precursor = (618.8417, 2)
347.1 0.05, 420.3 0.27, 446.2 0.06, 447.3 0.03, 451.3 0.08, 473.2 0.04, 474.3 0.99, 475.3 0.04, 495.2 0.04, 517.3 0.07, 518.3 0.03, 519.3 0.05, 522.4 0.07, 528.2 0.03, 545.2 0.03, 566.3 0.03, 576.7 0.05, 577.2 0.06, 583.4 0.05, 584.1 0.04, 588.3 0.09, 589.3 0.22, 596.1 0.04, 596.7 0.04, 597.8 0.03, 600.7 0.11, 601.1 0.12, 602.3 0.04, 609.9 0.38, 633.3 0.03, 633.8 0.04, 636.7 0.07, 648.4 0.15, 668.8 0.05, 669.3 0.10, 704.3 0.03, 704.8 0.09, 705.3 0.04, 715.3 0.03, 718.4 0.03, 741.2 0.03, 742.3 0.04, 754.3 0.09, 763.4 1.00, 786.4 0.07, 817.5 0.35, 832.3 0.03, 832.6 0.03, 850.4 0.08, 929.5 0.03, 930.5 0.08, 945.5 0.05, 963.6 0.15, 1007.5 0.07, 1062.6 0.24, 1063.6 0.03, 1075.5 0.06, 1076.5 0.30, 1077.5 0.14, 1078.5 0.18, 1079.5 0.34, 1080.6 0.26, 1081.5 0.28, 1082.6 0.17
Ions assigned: 474.3 = y4, 589.3 = y5 +D, 718.4 = y6 +E, 817.5 = y7 +V, 420.3 = b1 +[TMTpro]-D, 519.3 = b2 +V, 648.4 = b3 +E, 763.4 = b4 +D, 850.4 = b5 +S, 963.6 = b6 +I, 1062.6 = b7 +V, 945.5 = b6-H2O, 609.9 = parent-H2O++, 475.3 = y4 M+1, 1063.6 = b7 M+1
Proposed sequence: [TMTpro]-DVEDSIVR
Probability: 0.99
Modifications: a TMTpro tag on the N-terminus | Elemental formula: C46[13C]7H90N12[15N]2O19 | Share of listed intensity explained: 51% | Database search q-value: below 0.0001 | Taxon: Streptomyces formicae | Measured neutral mass: 1235.669 Da | Stretches of unproven order: none

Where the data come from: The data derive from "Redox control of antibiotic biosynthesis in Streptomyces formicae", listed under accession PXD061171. The sample originates from Streptomyces formicae. Sample details: material: whole-cell biomass; medium: SFM agar; time: 5 days growth. Digestion enzyme: trypsin. How were the spectra acquired? On Orbitrap Eclipse, using CID. Low-resolution MS/MS; allow 0.5 m/z on fragment masses.